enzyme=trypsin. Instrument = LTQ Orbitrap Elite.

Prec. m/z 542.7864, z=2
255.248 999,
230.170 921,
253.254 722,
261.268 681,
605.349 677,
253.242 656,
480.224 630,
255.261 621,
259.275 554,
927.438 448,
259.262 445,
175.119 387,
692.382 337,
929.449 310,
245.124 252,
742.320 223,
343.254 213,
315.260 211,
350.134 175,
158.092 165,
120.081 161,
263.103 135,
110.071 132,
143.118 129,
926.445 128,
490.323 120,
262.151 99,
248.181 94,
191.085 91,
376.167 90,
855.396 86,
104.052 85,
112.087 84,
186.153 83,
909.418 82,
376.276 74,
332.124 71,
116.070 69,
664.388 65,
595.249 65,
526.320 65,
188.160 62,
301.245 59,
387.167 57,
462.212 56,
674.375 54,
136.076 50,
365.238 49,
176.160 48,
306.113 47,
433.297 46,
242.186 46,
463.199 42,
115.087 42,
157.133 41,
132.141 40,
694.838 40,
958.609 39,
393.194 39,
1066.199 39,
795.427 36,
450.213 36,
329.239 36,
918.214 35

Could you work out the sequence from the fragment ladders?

For the precursor at m/z 542.7864 in charge state 2+, the neutral mass is 1083.558 Da.

y ladder from the C-terminus, baseline water + proton = 19.018:
y1 175.119: +156.101 = R
y2 262.151: +87.032 = S
y3 393.194: +131.043 = M
y4 480.224: +87.030 = S
y5 595.249: +115.025 = D
y6 742.320: +147.071 = F
Beyond the last y ion, up to the whole peptide (MH+): 342.25 = L/I with the terminal +229.16

b ladder, read from the N-terminal end, beginning with a proton (1.007):
b1 343.254: +342.247 = L/I with the terminal +229.16
b2 490.323: +147.069 = F
b3 605.349: +115.026 = D
b4 692.382: +87.033 = S
Final b -> MH+ less water: 374.17 = residues left unassigned

Peptide matched to the spectrum: [TMT6plex]-IFDSMSR, computed mass 1083.559 Da. The steps do not tell L from I, so the letters chosen there are not shown by the ladders.

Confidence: 99%
Fragment matches: 104.05: imm(M) | 112.09: imm(R-NH3) | 120.08: imm(F) | 158.09: y1-NH3 | 175.12: y1 | 230.17: whole tag | 245.12: y2-NH3 | 262.15: y2 | 306.11: SMS internal | 315.26: a1 | 332.12: FDS-H2O internal | 343.25: b1 | 350.13: FDS internal | 376.17: y3-NH3 | 393.19: y3 | 462.21: y4-H2O | 463.20: y4-NH3 | 480.22: y4 | 490.32: b2 | 595.25: y5 | 605.35: b3 | 664.39: a4 | 674.38: b4-H2O | 692.38: b4 | 742.32: y6